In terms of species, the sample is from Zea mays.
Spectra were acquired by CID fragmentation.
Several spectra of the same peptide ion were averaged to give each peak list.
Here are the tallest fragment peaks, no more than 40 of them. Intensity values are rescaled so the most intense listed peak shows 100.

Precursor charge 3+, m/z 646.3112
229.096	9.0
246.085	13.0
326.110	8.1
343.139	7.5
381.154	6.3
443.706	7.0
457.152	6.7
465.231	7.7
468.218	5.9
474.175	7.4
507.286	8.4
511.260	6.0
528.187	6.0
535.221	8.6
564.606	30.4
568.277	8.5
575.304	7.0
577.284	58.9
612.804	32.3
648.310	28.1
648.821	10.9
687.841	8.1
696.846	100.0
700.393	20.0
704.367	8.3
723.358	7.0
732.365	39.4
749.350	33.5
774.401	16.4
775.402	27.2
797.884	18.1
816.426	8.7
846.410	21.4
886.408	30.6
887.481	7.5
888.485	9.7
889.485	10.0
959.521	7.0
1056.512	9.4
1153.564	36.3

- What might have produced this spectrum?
  - MNPMAPAAPGLHTLAC[+57.0215]ER (0.99)

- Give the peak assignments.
  PM internal: 229.096
b2: 246.085
b3-NH3: 326.110
b3: 343.139
y7++: 443.706
b4-NH3: 457.152
PMAPA internal: 468.218
b4: 474.175
PAAPGL internal: 507.286
b5-NH3: 528.187
y4: 535.221
y16+++: 564.606
y10-H2O++: 568.277
y10++: 577.284
y11++: 612.804
y5: 648.310
y13-H2O++: 687.841
y13++: 696.846
y14-H2O++: 723.358
y14++: 732.365
y6: 749.350
y15++: 797.884
y16++: 846.410
y7: 886.408
y9: 1056.512
y10: 1153.564